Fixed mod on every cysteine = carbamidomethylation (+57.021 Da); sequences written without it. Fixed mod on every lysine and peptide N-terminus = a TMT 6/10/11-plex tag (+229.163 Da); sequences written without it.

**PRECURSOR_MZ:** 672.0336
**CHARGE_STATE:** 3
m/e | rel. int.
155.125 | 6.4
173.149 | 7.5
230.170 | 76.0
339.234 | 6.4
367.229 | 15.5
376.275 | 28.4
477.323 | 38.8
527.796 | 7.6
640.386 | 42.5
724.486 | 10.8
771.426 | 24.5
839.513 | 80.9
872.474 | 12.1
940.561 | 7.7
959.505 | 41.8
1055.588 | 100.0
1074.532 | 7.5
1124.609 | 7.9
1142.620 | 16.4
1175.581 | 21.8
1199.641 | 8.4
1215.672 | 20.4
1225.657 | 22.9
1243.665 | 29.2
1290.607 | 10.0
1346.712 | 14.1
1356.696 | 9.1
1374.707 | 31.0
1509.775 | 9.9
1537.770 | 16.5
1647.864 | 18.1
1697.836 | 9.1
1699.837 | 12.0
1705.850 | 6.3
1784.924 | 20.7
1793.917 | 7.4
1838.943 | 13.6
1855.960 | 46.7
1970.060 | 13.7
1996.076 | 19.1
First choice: HKDTDSTMYTK (confidence 99%)
Formula: C79[13C]12H147N18[15N]3O27S | Theoretical neutral mass: 2013.0810 Da | Intensity explained: 80% | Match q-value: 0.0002 | Neutral mass: 2013.079 Da | Residues whose order the peaks leave open: none
Peak identities: 230.170 (tag ion); 339.234 (a1); 367.229 (b1); 376.275 (y1); 477.323 (y2); 640.386 (y3); 724.486 (b2); 771.426 (y4); 839.513 (b3); 872.474 (y5); 940.561 (b4); 959.505 (y6); 1055.588 (b5); 1074.532 (y7); 1124.609 (b6-H2O); 1142.620 (b6); 1175.581 (y8); 1215.672 (a7); 1225.657 (b7-H2O); 1243.665 (b7); 1290.607 (y9); 1346.712 (a8); 1356.696 (b8-H2O); 1374.707 (b8); 1509.775 (a9); 1537.770 (b9); 1647.864 (y10)

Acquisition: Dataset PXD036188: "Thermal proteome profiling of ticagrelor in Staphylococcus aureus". This one is from Staphylococcus aureus. Experimental condition: tmt mix: ticagrelor doses and temperatures (2D thermal proteome profiling). Digestion of the proteins employed trypsin. Measured on Q Exactive.